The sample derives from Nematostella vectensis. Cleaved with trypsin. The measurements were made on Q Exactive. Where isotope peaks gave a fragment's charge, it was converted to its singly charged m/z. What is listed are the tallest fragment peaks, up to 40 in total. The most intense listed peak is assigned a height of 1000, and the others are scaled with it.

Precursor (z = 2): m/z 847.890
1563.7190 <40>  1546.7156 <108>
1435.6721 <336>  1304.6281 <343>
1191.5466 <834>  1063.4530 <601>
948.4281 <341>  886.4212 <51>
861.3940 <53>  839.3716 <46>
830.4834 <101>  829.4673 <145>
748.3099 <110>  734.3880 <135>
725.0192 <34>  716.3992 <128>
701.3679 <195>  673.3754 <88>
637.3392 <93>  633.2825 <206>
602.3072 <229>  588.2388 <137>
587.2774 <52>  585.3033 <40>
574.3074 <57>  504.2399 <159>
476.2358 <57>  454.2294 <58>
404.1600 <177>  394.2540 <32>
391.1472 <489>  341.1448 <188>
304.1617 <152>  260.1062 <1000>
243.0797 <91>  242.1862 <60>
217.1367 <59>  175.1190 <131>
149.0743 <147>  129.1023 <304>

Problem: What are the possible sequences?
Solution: MQMIKDSIDEAEER - 99%

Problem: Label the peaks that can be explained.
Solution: y1 at 175.1190; y2 at 304.1617; y5 at 633.2825; y6 at 748.3099; y7 at 861.3940; y8 at 948.4281; y9 at 1063.4530; y11 at 1304.6281; y12 at 1435.6721; y13 at 1563.7190; b2 at 260.1062; b3 at 391.1472; b10 at 1191.5466; y13-NH3 at 1546.7156; b2-NH3 at 243.0797; precursor-NH3(2+) at 839.3716; IK internal at 242.1862

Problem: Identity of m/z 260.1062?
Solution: The identity of the m/z 260.1062 peak is b2: the first 2 residues (MQ), charge 1+.

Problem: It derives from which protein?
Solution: Tropomyosin (NEMVEDRAFT_v1g184098, A7S0C0), residues 10 to 23.

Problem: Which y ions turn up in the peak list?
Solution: y1, y2, y5, y6, y7, y8, y9, y11, y12 and y13.